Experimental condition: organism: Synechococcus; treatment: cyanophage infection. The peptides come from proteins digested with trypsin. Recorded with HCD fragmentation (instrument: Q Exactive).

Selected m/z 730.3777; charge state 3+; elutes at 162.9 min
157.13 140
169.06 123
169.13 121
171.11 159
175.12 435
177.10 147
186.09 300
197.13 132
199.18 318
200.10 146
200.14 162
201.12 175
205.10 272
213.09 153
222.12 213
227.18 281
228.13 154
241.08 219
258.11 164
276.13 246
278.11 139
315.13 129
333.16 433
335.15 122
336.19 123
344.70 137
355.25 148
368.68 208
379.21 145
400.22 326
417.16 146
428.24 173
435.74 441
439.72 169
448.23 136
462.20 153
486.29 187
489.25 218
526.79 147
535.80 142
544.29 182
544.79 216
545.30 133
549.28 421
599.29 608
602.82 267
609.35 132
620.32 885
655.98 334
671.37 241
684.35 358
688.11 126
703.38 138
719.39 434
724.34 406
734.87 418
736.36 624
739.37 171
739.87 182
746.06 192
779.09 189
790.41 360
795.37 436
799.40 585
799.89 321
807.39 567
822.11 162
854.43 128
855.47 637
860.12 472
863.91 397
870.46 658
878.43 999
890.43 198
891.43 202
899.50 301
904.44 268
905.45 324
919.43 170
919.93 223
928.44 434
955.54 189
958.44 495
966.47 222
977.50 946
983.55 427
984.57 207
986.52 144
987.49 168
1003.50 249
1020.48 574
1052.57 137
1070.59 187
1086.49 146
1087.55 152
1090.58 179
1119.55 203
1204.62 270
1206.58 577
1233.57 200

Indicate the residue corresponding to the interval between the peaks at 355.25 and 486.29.
The gap is 131.04, which matches methionine (M), residue mass 131.04.

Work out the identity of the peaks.
ion	m/z
y(1) +R	175.12
y(2) +C[Carbamidomethyl]	335.15
y(3) +L	448.23
y(4) +T	549.28
y(5) +A	620.32
y(6) +V	719.39
y(8) +DA	905.45
y(9) +D	1020.48
y(10) +V	1119.55
y(11) +S	1206.58
b(3) +RVV	355.25
b(4) +M	486.29
b(6) +GQ	671.37
b(6)++	336.19
b(7)++ +Q	400.22
b(8) +A	870.46
b(8)++	435.74
b(9) +I	983.55
b(10) +S	1070.59
b(10)++	535.80
b(10)-H2O	1052.57
b(10)-H2O++	526.79
SVDD internal	417.16

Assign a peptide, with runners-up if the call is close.
* RVVMGQQAISVDDAVATLC[Carbamidomethyl]R 0.99
Probably co-isolated: FGQEEETYNIVAAHGYFGR, 3+, precursor 730.01. Ions: b(2) 205.10, b(3) 333.16, y(3) 379.21, b(4) 462.20, y(5) 599.29, y(6) 736.36, y(7) 807.39, y(8) 878.43, y(9) 977.50, y(10) 1090.58, y(11) 1204.62